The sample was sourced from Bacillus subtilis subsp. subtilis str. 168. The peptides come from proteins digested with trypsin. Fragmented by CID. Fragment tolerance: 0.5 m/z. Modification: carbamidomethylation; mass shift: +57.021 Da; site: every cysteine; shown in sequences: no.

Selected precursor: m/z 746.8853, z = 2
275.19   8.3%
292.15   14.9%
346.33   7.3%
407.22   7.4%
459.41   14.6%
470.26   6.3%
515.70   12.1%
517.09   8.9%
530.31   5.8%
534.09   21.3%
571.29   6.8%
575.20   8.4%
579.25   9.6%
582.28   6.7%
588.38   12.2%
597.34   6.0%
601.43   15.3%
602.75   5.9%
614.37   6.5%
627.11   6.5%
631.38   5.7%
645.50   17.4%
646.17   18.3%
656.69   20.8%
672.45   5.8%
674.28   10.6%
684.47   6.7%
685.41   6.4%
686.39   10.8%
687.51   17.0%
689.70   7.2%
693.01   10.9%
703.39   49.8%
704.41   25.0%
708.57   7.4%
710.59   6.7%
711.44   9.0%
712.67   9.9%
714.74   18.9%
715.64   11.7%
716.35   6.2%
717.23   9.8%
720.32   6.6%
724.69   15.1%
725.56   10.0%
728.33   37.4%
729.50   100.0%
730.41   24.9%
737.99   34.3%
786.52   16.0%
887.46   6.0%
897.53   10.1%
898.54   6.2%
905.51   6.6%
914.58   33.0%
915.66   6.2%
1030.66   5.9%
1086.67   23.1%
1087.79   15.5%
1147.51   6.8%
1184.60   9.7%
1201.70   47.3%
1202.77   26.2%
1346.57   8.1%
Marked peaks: 346.33 [y3], 459.41 [y4], 588.38 [y5], 687.51 [y6], 786.52 [y7], 914.58 [y8], 1086.67 [y10], 1201.70 [y11], 601.43 [y11^2], 292.15 [b2], 407.22 [b3], 579.25 [b5], 905.51 [b8], 1147.51 [b10], 1346.57 [b12], 571.29 [y5-NH3], 897.53 [y8-NH3], 1184.60 [y11-NH3], 887.46 [b8-H2O], 275.19 [y2 or b2-NH3], 737.99 [parent-H2O^2], 898.54 [y8-NH3 iso1], 915.66 [y8 iso1], 1087.79 [y10 iso1], 1202.77 [y11 iso1]
Peptide call: YQDGDQVVEIAKK
Estimated confidence: 99%
Chemical formula: C65H105N17O23
Theoretical neutral mass: 1491.7569 Da
Matched intensity: 39%
Observed mass: 1491.756 Da